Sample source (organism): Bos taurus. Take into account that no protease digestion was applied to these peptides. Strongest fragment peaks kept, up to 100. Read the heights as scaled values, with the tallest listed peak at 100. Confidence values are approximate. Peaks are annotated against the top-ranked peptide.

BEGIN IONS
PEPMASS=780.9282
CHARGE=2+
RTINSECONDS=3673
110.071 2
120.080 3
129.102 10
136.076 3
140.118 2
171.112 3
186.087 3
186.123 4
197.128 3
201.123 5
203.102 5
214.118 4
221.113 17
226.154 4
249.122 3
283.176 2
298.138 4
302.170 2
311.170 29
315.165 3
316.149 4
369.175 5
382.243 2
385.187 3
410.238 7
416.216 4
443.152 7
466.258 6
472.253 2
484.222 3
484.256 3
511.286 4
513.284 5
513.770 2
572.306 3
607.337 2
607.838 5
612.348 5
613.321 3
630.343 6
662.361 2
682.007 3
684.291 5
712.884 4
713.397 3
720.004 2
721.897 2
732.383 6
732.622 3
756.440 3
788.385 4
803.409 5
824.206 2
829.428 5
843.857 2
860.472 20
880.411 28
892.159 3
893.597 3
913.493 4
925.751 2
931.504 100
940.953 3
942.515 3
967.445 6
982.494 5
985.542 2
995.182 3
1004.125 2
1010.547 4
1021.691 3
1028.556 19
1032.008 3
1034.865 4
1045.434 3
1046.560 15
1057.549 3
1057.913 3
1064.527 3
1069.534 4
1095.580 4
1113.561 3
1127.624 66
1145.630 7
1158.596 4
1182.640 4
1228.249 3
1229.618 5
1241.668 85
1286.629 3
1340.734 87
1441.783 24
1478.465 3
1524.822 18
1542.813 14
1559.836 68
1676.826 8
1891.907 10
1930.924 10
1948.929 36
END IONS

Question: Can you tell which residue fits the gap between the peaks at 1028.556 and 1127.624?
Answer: That is a gap of 99.068, so it matches valine (V) (residue mass 99.068).

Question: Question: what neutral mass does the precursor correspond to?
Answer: 1559.842 Da, which is the difference m/z − 1.00728 multiplied by 2.

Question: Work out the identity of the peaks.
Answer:
* 221.113 = y2
* 630.343 = y6
* 226.154 = b2
* 283.176 = b3
* 513.284 = b5
* 612.348 = b6
* 713.397 = b7
* 860.472 = b8
* 931.504 = b9
* 466.258 = b9(2+)
* 1028.556 = b10
* 1127.624 = b11
* 1241.668 = b12
* 1340.734 = b13
* 1441.783 = b14
* 203.102 = y2-H2O
* 302.170 = y3-H2O
* 416.216 = y4-H2O
* 613.321 = y6-NH3
* 913.493 = b9-H2O
* 1010.547 = b10-H2O
* 662.361 = b13-NH3(2+)
* 712.884 = b14-NH3(2+)
* 186.123 = VN-CO internal
* 197.128 = PV internal
* 201.123 = VT internal
* 214.118 = VN internal
* 249.122 = TF internal
* 311.170 = PVN internal
* 315.165 = NVT internal
* 385.187 = PGMV internal
* 410.238 = PVNV internal
* 484.256 = PGMVV internal
* 511.286 = PVNVT internal
* 120.080 = F immonium

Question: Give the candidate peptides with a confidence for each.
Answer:
1. KPGMVVTFAPVNVTT 99%
Probable second peptide in the scan: GPIKFNVWDTAGQE, charge 2, m/z 781.39; its peaks: b7 756.440, b8 942.515, b9 1057.549, b10 1158.596